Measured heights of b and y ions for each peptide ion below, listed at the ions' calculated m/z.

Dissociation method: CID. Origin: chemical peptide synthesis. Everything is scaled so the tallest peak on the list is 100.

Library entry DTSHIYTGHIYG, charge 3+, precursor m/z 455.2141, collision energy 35
217.082   10.0% b2, 239.103   6.0% y2
277.632   2.0% b5++, 324.161   4.0% y6++
352.187   3.0% y3, 359.164   21.0% b6++
405.693   4.0% y7++, 409.688   7.0% b7++
438.198   8.0% b8++, 441.173   10.0% b4
462.235   2.0% y8++, 489.246   1.0% y4
506.728   6.0% b9++, 530.764   3.0% y9++
546.267   12.0% y5, 554.257   13.0% b5
563.270   13.0% b10++, 574.280   100.0% y10++
624.804   6.0% y11++, 644.801   16.0% b11++
647.315   12.0% y6, 717.320   1.0% b6
810.378   3.0% y7

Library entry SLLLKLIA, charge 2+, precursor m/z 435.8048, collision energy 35
201.123   43.0% b2, 203.139   2.0% y2
314.207   23.0% b3, 316.223   2.0% y3
335.747   12.0% y6++, 391.281   25.0% b7++
392.289   1.0% y7++, 427.292   15.0% b4
444.318   14.0% y4, 555.386   3.0% b5
557.402   43.0% y5, 668.471   11.0% b6
670.486   100.0% y6, 781.555   31.0% b7

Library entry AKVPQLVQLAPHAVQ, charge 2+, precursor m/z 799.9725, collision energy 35
299.208   6.0% b3, 454.241   3.0% y4
524.319   1.0% b5, 524.829   1.0% b10++
538.317   1.0% y10++, 551.294   28.0% y5
622.331   12.0% y6, 637.403   8.0% b6
641.885   10.0% b12++, 650.872   25.0% y12++
677.404   30.0% b13++, 700.406   13.0% y13++
726.938   100.0% b14++, 735.415   14.0% y7
736.472   18.0% b7, 764.454   2.0% y14++
863.473   9.0% y8, 864.530   7.0% b8
962.542   8.0% y9, 977.614   13.0% b9
1048.651   31.0% b10, 1075.626   3.0% y10
1203.684   3.0% y11, 1282.763   3.0% b12
1300.737   29.0% y12, 1353.800   2.0% b13
1399.806   3.0% y13, 1452.869   2.0% b14